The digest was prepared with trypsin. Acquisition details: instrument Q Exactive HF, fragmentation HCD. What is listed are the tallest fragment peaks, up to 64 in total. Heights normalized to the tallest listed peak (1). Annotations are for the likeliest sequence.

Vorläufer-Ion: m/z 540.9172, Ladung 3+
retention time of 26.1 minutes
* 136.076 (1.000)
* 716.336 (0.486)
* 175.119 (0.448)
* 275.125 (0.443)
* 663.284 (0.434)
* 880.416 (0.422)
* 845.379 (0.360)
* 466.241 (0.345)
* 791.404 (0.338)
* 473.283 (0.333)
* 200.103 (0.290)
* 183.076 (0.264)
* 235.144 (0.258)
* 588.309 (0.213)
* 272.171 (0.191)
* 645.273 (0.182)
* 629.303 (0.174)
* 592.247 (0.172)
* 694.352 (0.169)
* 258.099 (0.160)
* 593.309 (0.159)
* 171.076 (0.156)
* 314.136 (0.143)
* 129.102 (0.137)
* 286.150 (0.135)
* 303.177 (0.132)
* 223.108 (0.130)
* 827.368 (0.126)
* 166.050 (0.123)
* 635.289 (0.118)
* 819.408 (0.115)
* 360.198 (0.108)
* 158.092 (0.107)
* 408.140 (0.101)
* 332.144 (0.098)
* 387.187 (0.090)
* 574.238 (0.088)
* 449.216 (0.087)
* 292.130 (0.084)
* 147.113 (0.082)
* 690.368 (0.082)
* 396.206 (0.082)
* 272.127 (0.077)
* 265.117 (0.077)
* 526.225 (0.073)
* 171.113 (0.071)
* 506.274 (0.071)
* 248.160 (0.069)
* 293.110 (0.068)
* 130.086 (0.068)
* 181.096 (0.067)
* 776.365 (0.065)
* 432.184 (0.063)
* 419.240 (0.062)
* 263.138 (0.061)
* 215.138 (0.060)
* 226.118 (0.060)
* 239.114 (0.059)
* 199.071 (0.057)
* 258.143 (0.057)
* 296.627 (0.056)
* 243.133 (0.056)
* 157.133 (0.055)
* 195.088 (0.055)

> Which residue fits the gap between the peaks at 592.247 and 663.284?
gap=71.037; residue=alanine (A); residue mass=71.037

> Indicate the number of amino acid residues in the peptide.
Its length is 13 residues.

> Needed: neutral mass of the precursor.
1619.730 Da, the result of (m/z minus 1.00728) times 3.

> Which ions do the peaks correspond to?
136.076 = immonium Y; 158.092 = y(1)-NH3; 175.119 = y(1); 215.138 = IE-CO internal; 239.114 = HT internal; 243.133 = IE internal; 275.125 = b(2); 286.150 = y(2)-NH3; 292.130 = YQ internal; 296.627 = b(5)^2; 303.177 = y(2); 332.144 = b(6)^2; 449.216 = y(3)-NH3; 466.241 = y(3); 574.238 = b(5)-H2O; 592.247 = b(5); 629.303 = y(4); 635.289 = a(6); 645.273 = b(6)-H2O; 663.284 = b(6); 716.336 = y(5); 776.365 = b(7); 827.368 = y(6)-H2O; 845.379 = y(6)

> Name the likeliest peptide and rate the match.
HHTSEAIESYYQR
P(correct): 0.99

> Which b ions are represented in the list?
b2, b5, b6 and b7.

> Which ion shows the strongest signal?
Ion immonium Y is the peak at m/z 136.076: the immonium ion of tyrosine.